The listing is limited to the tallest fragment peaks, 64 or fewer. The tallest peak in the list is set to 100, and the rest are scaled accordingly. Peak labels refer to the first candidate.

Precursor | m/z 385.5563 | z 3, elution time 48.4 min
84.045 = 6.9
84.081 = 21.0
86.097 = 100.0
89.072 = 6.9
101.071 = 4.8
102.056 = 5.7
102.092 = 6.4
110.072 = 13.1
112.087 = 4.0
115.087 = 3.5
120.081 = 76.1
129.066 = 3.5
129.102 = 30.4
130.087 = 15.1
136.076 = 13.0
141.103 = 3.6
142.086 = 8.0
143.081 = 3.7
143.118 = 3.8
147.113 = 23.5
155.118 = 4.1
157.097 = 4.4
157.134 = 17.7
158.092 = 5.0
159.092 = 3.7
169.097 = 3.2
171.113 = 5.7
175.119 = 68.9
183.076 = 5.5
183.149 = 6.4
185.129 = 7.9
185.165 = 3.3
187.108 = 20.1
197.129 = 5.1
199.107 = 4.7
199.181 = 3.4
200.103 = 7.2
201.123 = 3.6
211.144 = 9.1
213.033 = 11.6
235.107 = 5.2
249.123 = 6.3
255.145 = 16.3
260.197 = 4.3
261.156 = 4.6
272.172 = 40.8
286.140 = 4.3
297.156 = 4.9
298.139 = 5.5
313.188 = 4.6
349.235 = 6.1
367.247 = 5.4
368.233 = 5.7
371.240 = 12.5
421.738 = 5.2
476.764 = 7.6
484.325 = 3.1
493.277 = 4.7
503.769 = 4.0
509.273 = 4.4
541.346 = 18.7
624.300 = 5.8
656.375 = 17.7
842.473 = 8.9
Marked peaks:
- 175.119: y1 +R
- 272.172: y2 +P
- 371.240: y3 +V
- 484.325: y4 +L
- 541.346: y5 +G
- 656.375: y6 +D
- 842.473: y7 +K(cm)
- 421.738: y7^2+
- 185.129: b2 +LA
- 313.188: b3 +Q
- 158.092: y1-17
- 255.145: y2-17
- 476.764: y8-18^2+
- 157.134: a2
- 143.118: GL-28 internal
- 171.113: GL internal
- 197.129: VP internal
- 200.103: AQ internal
- 286.140: DGL internal
- 84.045: Q-17 immonium
- 86.097: L/I immonium
- 101.071: Q immonium
- 112.087: R-17 immonium
Rank 1: LAQK(cm)DGLVPR (0.75); or anything else (0.25)
Neutral mass: 1153.647 Da

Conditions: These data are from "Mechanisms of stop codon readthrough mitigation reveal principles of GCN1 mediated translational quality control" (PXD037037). Species listed for the study: Caenorhabditis elegans and Homo sapiens. The proteins had been digested by trypsin. Precursors were fragmented using HCD; instrument: Q Exactive HF.